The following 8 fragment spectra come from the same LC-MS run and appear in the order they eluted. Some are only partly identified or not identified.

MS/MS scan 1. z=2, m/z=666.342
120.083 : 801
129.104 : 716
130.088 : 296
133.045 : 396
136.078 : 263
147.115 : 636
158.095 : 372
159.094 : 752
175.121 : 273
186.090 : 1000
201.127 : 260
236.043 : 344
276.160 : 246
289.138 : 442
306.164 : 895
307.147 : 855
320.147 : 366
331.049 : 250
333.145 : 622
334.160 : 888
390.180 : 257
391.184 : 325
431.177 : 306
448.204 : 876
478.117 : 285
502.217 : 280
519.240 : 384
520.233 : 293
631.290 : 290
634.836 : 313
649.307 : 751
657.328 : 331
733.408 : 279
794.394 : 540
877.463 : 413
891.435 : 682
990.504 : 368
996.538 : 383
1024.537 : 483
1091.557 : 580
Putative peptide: RLYNSVSGFC[+57.0215]K isolated at M+1
Assignment confidence: good
Mods: carbamidomethylation on C10 | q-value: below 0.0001 | Species: Brochothrix thermosphacta | Residues whose order the peaks leave open: R1-V6, S7-G8
Explained peaks: 120.083 = F immonium, 129.104 = y1-H2O, 130.088 = y1-NH3, 133.045 = C(cam) immonium, 136.078 = Y immonium, 147.115 = y1, 289.138 = y2-H2O, 307.147 = y2, 657.328 = prec-NH3(2+), 733.408 = b6, 877.463 = b8, 996.538 = a9, 1024.537 = b9

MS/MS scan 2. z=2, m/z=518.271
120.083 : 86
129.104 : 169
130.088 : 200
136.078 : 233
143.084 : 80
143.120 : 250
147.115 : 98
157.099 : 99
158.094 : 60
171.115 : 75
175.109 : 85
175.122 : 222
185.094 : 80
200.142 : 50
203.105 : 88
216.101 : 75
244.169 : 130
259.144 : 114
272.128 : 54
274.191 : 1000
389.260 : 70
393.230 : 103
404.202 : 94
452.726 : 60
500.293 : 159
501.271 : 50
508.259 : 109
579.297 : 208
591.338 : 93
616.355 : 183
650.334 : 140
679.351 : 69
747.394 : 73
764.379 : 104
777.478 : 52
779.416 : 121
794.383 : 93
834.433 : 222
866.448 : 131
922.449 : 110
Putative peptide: LGTNAADFAR
Assignment confidence: firm
Mods: none | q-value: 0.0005 | Species: Brochothrix thermosphacta | Residues whose order the peaks leave open: F8-A9
Explained peaks: 120.083 = F immonium, 143.120 = a2, 158.094 = y1-NH3, 171.115 = b2, 175.122 = y1, 244.169 = a3, 393.230 = y3, 452.726 = y9-H2O(2+), 508.259 = y4, 579.297 = y5, 650.334 = y6, 764.379 = y7, 922.449 = y9

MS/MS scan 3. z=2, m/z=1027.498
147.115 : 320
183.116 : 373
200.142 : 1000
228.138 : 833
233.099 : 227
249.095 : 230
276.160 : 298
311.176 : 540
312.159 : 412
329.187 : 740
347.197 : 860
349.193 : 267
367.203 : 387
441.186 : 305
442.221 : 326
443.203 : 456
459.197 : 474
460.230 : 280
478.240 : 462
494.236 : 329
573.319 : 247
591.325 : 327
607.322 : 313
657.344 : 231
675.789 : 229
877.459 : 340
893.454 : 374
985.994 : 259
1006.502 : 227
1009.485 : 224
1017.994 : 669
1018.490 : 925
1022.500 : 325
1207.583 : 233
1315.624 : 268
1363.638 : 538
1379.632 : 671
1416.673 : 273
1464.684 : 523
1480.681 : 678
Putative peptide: QVTMLTGDNAESAQLM[+15.9949]AEK isolated at M+1
Assignment confidence: firm
Mods: oxidation on M16 | Residues whose order the peaks leave open: Q1-V2, G7-D8, N9-A10, S12-Q14
Explained peaks: 147.115 = y1, 200.142 = a2, 228.138 = b2, 233.099 = TM internal, 276.160 = y2, 311.176 = b3-H2O, 312.159 = b3-NH3, 329.187 = b3, 347.197 = y3, 442.221 = b4-H2O, 443.203 = b4-NH3, 460.230 = b4, 494.236 = y4, 573.319 = b5, 607.322 = y5, 657.344 = b6-NH3, 893.454 = y8, 1017.994 = prec-H2O(2+), 1018.490 = prec-NH3(2+), 1022.500 = y9, 1207.583 = y11, 1379.632 = y13, 1480.681 = y14

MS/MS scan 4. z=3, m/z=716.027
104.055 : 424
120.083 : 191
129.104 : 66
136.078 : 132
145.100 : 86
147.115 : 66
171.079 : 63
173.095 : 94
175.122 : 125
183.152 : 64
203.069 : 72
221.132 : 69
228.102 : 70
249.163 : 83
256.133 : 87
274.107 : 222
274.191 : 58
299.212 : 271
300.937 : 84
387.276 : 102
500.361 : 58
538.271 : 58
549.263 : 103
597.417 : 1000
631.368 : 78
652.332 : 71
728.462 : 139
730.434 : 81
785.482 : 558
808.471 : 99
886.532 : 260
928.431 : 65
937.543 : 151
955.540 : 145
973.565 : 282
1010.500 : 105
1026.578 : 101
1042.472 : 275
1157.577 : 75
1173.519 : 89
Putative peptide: ATN[+0.9840]HLGGFEGGMSTGMPIIVR
Assignment confidence: good
Mods: deamidation on N3 | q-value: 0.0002 | Residues whose order the peaks leave open: A1-T2, N3-L5, G6-E9
Explained peaks: 104.055 = M immonium, 120.083 = F immonium, 145.100 = a2, 173.095 = b2, 175.122 = y1, 274.191 = y2, 299.212 = y5(2+), 387.276 = y3, 500.361 = y4, 538.271 = b5, 597.417 = y5, 728.462 = y6, 785.482 = y7, 886.532 = y8, 928.431 = b9, 973.565 = y9, 1042.472 = b11, 1173.519 = b12

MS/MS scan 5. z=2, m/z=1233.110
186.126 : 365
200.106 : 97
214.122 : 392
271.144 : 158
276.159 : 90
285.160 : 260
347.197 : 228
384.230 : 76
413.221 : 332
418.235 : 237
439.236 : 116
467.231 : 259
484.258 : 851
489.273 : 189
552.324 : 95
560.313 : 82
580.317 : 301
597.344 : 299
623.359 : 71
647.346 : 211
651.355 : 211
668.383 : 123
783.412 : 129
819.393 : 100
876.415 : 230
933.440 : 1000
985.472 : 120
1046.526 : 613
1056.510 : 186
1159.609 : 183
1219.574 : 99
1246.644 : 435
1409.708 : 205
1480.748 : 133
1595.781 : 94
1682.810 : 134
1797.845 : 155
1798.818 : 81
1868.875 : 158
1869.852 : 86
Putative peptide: [+57.0215]-GVAQALADSDAYSIIGGGDSAAAAEK
Assignment confidence: fair
Explained peaks: 186.126 = a2, 200.106 = AQ internal, 214.122 = b2, 271.144 = AQA internal, 276.159 = y2, 285.160 = b3, 347.197 = y3, 384.230 = AQAL internal, 413.221 = b4, 418.235 = y4, 467.231 = b5-NH3, 484.258 = b5, 489.273 = y5, 560.313 = y6, 580.317 = b6-NH3, 597.344 = b6, 647.346 = y7, 651.355 = b7-NH3, 668.383 = b7, 783.412 = b8, 819.393 = y9, 876.415 = y10, 933.440 = y11, 985.472 = b10, 1046.526 = y12, 1056.510 = b11, 1159.609 = y13, 1219.574 = b12, 1246.644 = y14, 1409.708 = y15, 1480.748 = y16, 1595.781 = y17, 1682.810 = y18, 1797.845 = y19, 1868.875 = y20

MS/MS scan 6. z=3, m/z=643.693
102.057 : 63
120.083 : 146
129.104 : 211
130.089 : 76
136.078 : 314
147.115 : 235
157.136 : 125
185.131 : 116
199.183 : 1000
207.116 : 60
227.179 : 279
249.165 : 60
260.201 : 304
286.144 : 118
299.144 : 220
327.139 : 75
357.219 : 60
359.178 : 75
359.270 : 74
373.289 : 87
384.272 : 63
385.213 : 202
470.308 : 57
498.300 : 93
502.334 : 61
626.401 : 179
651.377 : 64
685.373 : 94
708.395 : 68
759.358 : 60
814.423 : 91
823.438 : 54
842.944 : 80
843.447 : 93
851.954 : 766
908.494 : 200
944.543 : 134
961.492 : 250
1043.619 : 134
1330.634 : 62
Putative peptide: IIGTEDEKVDDVLEIIK
Assignment confidence: firm
Mods: none | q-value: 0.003 | Species: Brochothrix thermosphacta | Residues whose order the peaks leave open: T4-E5, D6-K8, D10-L13
Explained peaks: 102.057 = E immonium, 129.104 = y1-H2O, 130.089 = y1-NH3, 147.115 = y1, 199.183 = a2, 227.179 = b2, 260.201 = y2, 357.219 = EKV internal, 373.289 = y3, 502.334 = y4, 708.395 = y12(2+), 823.438 = y14(2+), 842.944 = y15-H2O(2+), 843.447 = y15-NH3(2+), 851.954 = y15(2+), 908.494 = y16(2+), 944.543 = y8, 1043.619 = y9

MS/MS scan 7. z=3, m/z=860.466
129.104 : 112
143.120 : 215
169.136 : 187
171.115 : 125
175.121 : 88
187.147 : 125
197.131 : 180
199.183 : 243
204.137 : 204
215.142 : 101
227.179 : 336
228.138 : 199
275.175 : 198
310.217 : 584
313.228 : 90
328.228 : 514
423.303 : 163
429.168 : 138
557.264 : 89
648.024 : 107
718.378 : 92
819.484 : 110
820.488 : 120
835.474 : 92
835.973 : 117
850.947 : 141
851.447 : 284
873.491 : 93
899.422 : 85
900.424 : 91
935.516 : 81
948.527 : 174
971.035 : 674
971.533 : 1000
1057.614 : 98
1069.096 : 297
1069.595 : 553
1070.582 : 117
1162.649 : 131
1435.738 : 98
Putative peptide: AVGLSGYLLGVNPFDQPGVEAYK[+57.0215]K
Assignment confidence: speculative
Not ruled out: AVGLSGYLLGVNPFDQPGVEAYKK[+57.0215] (speculative); AVGLSGYLLGVNPFDQPGVE[+57.0215]AYKK (speculative)
Positional isomers that this scan does not fully resolve.
Explained peaks for the leading candidate: 129.104 = y1-H2O, 143.120 = a2, 171.115 = b2, 228.138 = b3, 718.378 = y12(2+), 948.527 = y8, 1435.738 = y12

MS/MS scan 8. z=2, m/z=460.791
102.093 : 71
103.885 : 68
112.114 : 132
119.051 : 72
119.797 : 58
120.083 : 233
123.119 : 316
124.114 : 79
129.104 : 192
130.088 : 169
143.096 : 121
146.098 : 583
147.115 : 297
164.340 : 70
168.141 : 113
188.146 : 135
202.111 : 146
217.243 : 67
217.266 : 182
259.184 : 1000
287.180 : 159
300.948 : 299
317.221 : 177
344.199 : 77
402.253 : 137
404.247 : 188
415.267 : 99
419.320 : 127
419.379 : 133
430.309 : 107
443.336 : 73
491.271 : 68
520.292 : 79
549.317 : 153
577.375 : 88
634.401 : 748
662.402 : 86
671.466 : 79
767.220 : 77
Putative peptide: [+26.0157]-LFGFLGLK
Assignment confidence: fair
Explained peaks: 112.114 = a1, 120.083 = F immonium, 129.104 = y1-H2O, 130.088 = y1-NH3, 147.115 = y1, 259.184 = a2, 287.180 = b2, 317.221 = y3, 344.199 = b3, 430.309 = y4, 491.271 = b4, 577.375 = y5, 634.401 = y6

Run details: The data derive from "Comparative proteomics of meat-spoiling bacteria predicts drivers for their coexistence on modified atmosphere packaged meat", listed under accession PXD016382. Experimental condition: material: bacterial cells; medium: meat simulation medium; time: exponential growth phase. Digest: trypsin. The mass spectrometer used was Q Exactive HF-X, with HCD as the fragmentation method.